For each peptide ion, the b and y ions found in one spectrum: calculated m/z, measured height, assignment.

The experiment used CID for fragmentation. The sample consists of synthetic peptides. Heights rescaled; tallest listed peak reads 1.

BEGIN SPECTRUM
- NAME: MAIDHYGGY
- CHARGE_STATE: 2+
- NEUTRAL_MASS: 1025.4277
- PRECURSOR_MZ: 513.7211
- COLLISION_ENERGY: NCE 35
Product m/z|RA|Annotation
182.081|0.17|y1
203.085|0.32|b2
239.103|0.09|y2
284.631|0.02|b5^2
296.124|0.04|y3
316.169|0.09|b3
356.140|0.01|y6^2
366.163|0.01|b6^2
412.682|0.19|y7^2
423.184|0.52|b8^2
431.196|0.04|b4
448.201|0.03|y8^2
459.187|0.11|y4
568.255|0.09|b5
596.246|0.07|y5
711.273|0.40|y6
731.318|0.12|b6
788.340|0.14|b7
824.357|1.00|y7
845.361|0.31|b8
895.394|0.42|y8
END SPECTRUM

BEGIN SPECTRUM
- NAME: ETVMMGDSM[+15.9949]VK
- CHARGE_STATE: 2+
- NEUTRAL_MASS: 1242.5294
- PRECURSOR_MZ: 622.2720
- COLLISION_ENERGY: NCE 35
Product m/z|RA|Annotation
231.098|0.02|b2
246.181|0.02|y2
330.166|0.06|b3
392.172|0.01|y7^2
393.217|0.03|y3
457.693|0.12|y8^2
461.206|0.06|b4
480.249|0.09|y4
507.227|0.09|y9^2
592.247|0.12|b5
595.276|0.08|y5
649.268|0.01|b6
652.297|1.00|y6
764.295|0.02|b7
783.338|0.47|y7
851.327|0.01|b8
914.378|0.29|y8
998.363|0.01|b9
1013.446|0.10|y9
1097.431|0.04|b10
END SPECTRUM

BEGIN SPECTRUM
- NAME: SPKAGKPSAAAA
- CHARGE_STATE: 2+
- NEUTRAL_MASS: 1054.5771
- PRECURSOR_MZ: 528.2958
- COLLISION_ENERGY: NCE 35
Product m/z|RA|Annotation
185.092|0.04|b2
313.187|0.08|b3
372.206|0.02|y9^2
384.224|0.16|b4
412.735|0.08|b9^2
436.253|1.00|y10^2
441.246|0.08|b5
448.253|0.27|b10^2
483.772|0.69|b11^2
484.780|0.11|y11^2
487.251|0.10|y6
569.341|0.09|b6
615.346|0.02|y7
666.393|0.02|b7
672.367|0.26|y8
743.405|0.26|y9
753.425|0.01|b8
824.462|0.03|b9
871.500|0.06|y10
895.500|0.02|b10
END SPECTRUM

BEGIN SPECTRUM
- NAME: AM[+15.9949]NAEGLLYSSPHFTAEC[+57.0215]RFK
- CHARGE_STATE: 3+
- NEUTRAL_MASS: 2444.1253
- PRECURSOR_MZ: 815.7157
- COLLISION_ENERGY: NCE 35
Product m/z|RA|Annotation
333.123|0.04|b3
404.160|0.09|b4
405.700|0.02|y6^2
456.224|0.03|y7^2
529.758|0.02|y8^2
533.202|0.05|b5
590.224|0.02|b6
598.287|0.05|y9^2
610.313|0.05|y4
646.814|0.08|y10^2
690.330|0.22|y11^2
694.319|0.04|b13^2
703.308|0.09|b7
733.846|0.21|y12^2
739.356|0.03|y5
767.853|0.03|b14^2
810.393|0.01|y6
853.896|0.02|b16^2
871.920|0.60|y14^2
911.440|0.06|y7
918.417|0.02|b17^2
928.462|0.18|y15^2
956.972|0.94|y16^2
979.455|0.06|b9
998.432|0.02|b18^2
1021.494|0.82|y17^2
1057.012|0.26|y18^2
1058.509|0.17|y8
1066.487|0.03|b10
1076.483|0.01|b19^2
1114.034|1.00|y19^2
1153.519|0.01|b11
1195.568|0.01|y9
1292.620|0.01|y10
END SPECTRUM

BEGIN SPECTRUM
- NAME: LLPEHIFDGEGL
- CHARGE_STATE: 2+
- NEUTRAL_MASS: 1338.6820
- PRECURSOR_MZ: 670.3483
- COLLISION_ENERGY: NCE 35
Product m/z|RA|Annotation
227.175|0.06|b2
375.187|0.03|y4
490.214|0.06|y5
557.264|1.00|y10^2
576.290|0.12|b10^2
590.330|0.06|b5
604.801|0.22|b11^2
613.806|0.03|y11^2
637.283|0.07|y6
703.414|0.05|b6
750.367|0.01|y7
850.482|0.09|b7
887.426|0.01|y8
965.509|0.07|b8
1022.531|0.01|b9
1113.521|0.29|y10
1151.573|0.08|b10
1208.595|0.01|b11
END SPECTRUM

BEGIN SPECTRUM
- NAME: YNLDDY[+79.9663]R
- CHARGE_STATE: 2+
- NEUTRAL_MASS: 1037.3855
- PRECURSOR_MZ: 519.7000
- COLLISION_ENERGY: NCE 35
Product m/z|RA|Annotation
175.119|0.02|y1
278.114|0.62|b2
381.147|0.04|y5^2
391.198|0.18|b3
418.149|0.63|y2
438.168|0.04|y6^2
506.225|0.34|b4
533.176|0.16|y3
621.251|0.42|b5
648.203|0.60|y4
761.287|1.00|y5
864.281|0.01|b6
875.329|0.10|y6
END SPECTRUM

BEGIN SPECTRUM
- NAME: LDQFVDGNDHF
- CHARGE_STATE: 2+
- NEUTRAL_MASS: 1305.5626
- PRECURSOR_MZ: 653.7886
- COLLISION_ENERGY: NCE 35
Product m/z|RA|Annotation
229.118|0.04|b2
303.145|0.02|y2
357.177|0.16|b3
402.170|0.03|y7^2
418.172|0.04|y3
475.704|0.01|y8^2
504.245|0.19|b4
532.215|0.11|y4
539.733|0.44|y9^2
571.249|0.09|b10^2
589.237|0.42|y5
597.247|0.08|y10^2
603.314|0.41|b5
704.263|1.00|y6
718.341|0.17|b6
775.362|0.03|b7
803.332|0.62|y7
889.405|0.02|b8
950.400|0.44|y8
1004.432|0.03|b9
1078.459|0.07|y9
1193.486|0.03|y10
END SPECTRUM